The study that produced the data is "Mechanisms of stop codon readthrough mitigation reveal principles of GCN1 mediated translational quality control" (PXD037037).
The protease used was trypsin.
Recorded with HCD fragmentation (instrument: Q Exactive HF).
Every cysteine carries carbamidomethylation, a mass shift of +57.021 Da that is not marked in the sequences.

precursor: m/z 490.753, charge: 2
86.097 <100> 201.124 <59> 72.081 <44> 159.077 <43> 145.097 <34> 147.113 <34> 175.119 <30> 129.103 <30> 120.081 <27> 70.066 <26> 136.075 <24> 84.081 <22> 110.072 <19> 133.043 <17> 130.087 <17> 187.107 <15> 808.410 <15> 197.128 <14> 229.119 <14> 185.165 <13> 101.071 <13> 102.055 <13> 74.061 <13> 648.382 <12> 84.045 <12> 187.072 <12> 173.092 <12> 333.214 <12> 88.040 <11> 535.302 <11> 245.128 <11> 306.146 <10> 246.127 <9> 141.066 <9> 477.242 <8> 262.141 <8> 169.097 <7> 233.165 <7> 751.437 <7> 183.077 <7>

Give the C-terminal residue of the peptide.
R, that is, arginine.

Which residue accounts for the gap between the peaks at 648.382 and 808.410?
Difference 160.028, in line with cysteine (C) with carbamidomethylation (residue mass 160.031).

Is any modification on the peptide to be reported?
Negative.

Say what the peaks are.
175.119	y1
535.302	y4
648.382	y5
808.410	y6
173.092	b2
74.061	a1
145.097	a2
72.081	immonium V
86.097	immonium L/I
120.081	immonium F
133.043	immonium C(cam)

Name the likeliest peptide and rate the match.
TACLNFVR
Confidence in the match: very strong
Other candidates: none found